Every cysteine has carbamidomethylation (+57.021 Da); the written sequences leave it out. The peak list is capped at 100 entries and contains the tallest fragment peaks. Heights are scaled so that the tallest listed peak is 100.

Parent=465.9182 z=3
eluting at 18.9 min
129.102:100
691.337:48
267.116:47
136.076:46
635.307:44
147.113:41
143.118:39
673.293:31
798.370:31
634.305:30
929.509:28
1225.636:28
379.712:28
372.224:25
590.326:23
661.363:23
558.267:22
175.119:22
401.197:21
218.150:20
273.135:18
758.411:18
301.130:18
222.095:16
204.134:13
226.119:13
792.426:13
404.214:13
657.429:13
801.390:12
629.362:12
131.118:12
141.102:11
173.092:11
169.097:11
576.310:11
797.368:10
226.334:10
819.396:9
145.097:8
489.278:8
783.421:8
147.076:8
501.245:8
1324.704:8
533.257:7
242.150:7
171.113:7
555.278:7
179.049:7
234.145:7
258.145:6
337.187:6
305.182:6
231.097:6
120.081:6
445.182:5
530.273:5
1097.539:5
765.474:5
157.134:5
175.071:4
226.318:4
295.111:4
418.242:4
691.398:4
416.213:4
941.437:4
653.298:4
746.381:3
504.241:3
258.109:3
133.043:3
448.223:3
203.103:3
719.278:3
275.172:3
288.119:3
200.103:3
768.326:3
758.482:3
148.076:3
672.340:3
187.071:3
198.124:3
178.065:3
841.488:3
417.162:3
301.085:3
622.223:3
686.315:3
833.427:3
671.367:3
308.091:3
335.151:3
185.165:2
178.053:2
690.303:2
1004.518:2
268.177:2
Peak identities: 147.113 y1 +K, 204.134 y2 +G, 305.182 y3 +T, 555.278 y5 +YS, 686.315 y6 +M, 941.437 y9 +PAS, 1097.539 y10 +R, 1225.636 y11 +K, 1324.704 y12 +V, 171.113 b2 +AV, 129.102 y1-H2O, 335.151 y6-NH3^2, 141.102 b3-H2O^2, 143.118 a2, 136.076 imm. Y
Call: AVKRPASMYSTGK
Chance of being right: 0.99
PTMs: none | Elemental formula: C60H102N18O18S | Monoisotopic mass: 1394.7340 Da | Bonds covered: 9 of 12 | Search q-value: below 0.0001 | Protein match: Tripartite motif-containing protein 2 (Trim2, D3ZQG6) | Precursor neutral mass: 1394.733 Da

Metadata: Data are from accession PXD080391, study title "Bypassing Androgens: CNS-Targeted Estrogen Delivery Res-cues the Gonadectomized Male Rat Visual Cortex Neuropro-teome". organism=Rattus norvegicus. The sample: strain: Brown Norway; material: visual cortex. The enzyme used for digestion was trypsin. The mass spectrometer used for acquisition was Orbitrap Exploris 480.